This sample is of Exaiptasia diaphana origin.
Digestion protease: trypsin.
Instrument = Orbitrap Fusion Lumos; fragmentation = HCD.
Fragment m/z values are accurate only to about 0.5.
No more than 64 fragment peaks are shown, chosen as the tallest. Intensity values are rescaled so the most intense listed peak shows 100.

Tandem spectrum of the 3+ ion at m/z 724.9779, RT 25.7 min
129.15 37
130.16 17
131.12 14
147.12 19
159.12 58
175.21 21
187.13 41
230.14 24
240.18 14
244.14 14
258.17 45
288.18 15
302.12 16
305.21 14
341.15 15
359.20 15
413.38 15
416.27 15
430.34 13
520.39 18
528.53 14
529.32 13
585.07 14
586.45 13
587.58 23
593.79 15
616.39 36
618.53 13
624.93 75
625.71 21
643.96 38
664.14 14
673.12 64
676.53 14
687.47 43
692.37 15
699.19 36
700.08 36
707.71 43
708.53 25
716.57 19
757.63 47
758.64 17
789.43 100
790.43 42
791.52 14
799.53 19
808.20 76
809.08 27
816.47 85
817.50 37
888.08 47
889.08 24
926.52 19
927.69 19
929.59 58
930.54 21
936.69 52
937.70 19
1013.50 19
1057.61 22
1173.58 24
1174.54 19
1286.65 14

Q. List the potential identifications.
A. DADPC(cam)TVQLC(cam)SHPQQTC(cam)R (almost certain)

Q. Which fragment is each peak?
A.
| m/z | ion |
|---|---|
| 789.43 | y6 |
| 808.20 | y13(2+) |
| 159.12 | a2 |
| 936.69 | y15(2+) |
| 888.08 | y14(2+) |
| 757.63 | y12(2+) |
| 707.71 | y11(2+) |
| 790.43 | y6 iso1 |
| 187.13 | b2 |
| 643.96 | y10(2+) |
| 1173.58 | y9 |
| 587.58 | y9(2+) |
| 175.21 | y1 |
| 1013.50 | y8 |
| 1174.54 | y9 iso1 |
| 926.52 | y7 |
| 302.12 | b3 |
| 692.37 | y5 |
| 1286.65 | y10 |

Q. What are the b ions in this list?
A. b2 and b3.

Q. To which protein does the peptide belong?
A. Uncharacterized protein (A0A913YQH4), residues 2227 to 2244.

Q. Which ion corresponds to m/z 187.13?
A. m/z 187.13 represents b2, namely the first 2 residues (DA), charge 1+.

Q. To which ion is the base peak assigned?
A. m/z 789.43 = y6; the last 6 residues (PQQTCR), charge 1+.